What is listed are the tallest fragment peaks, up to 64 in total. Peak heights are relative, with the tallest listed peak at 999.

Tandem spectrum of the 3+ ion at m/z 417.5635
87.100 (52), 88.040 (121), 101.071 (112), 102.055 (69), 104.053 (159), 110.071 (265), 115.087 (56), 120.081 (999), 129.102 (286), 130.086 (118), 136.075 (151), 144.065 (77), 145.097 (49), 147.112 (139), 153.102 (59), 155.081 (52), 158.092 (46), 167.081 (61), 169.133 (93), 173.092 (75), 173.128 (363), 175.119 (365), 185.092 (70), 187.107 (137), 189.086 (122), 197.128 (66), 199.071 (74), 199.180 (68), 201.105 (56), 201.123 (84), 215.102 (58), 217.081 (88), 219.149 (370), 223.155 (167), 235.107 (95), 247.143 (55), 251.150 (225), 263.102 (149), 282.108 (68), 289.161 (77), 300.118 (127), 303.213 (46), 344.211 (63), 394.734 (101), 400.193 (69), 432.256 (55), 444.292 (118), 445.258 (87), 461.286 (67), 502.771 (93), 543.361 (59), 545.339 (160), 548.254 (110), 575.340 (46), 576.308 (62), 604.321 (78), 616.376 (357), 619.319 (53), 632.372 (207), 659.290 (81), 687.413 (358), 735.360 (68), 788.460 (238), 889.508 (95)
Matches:
#1 VFDTTAAELKR [0.99]
Chemical formula: C55H91N15O18
Intensity explained: 51%
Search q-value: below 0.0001
Neutral mass: 1249.669 Da
Order not shown by the fragments: E8-L9
Fragment annotation: 88.04 (Imm-D); 102.06 (Imm-E); 120.08 (Imm-F); 145.10 (int(TA-CO)); 155.08 (int(TA-H2O)); 158.09 (y1-NH3); 173.09 (int(TA)); 175.12 (y1); 189.09 (int(DT-CO)); 199.07 (int(DT-H2O)); 217.08 (int(DT)); 219.15 (a2); 235.11 (int(FD-CO)); 247.14 (b2); 263.10 (int(FD)); 303.21 (y2); 344.21 (y6++); 394.73 (y7++); 445.26 (y8++); 502.77 (y9++); 545.34 (y4); 576.31 (y10++); 616.38 (y5); 687.41 (y6); 788.46 (y7); 889.51 (y8)

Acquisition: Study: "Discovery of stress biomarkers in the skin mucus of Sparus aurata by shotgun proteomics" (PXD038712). The sample material stems from Sparus aurata. The sample: material: skin mucus; treatment: repeated net-handling. Protein cleavage by trypsin. Data were collected on Q Exactive.